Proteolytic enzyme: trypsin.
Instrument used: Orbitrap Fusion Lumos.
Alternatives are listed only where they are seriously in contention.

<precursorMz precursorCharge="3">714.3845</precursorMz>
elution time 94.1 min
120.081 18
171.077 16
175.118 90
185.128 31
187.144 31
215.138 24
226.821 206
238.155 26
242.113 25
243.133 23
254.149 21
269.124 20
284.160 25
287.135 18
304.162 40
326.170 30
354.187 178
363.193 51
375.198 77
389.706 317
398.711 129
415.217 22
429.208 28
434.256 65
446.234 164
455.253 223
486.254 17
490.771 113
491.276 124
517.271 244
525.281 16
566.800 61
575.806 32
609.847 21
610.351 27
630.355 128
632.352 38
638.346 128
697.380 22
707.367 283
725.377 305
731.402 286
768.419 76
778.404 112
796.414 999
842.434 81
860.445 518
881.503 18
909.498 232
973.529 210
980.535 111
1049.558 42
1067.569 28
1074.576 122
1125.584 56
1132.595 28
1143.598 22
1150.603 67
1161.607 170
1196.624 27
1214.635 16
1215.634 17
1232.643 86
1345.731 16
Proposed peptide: [TMTpro]-EGFSALASTIETLAAAER
Certainty: very strong
Modifications: a TMTpro tag on the N-terminus
Bond coverage: 17 of 17
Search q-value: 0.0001
Stretches of unproven order: none
Fragment assignments: 175.118 [y1], 304.162 [y2], 375.198 [y3], 446.234 [y4], 517.271 [y5], 630.355 [y6], 731.402 [y7], 860.445 [y8], 973.529 [y9], 1074.576 [y10], 1161.607 [y11], 1232.643 [y12], 1345.731 [y13], 434.256 [b1], 491.276 [b2], 638.346 [b3], 725.377 [b4], 796.414 [b5], 909.498 [b6], 980.535 [b7], 1067.569 [b8], 287.135 [y2-NH3], 429.208 [y4-NH3], 842.434 [y8-H2O], 1143.598 [y11-H2O], 1214.635 [y12-H2O], 707.367 [b4-H2O], 778.404 [b5-H2O], 1049.558 [b8-H2O], 1150.603 [b9-H2O], 610.351 [a3], 697.380 [a4], 768.419 [a5], 881.503 [a6], 185.128 [int(AL)], 187.144 [int(TI-CO)], 215.138 [int(TI)], 243.133 [int(IE)], 415.217 [int(ETLA)], 120.081 [Imm-F], 1215.634 [y12-H2O iso1]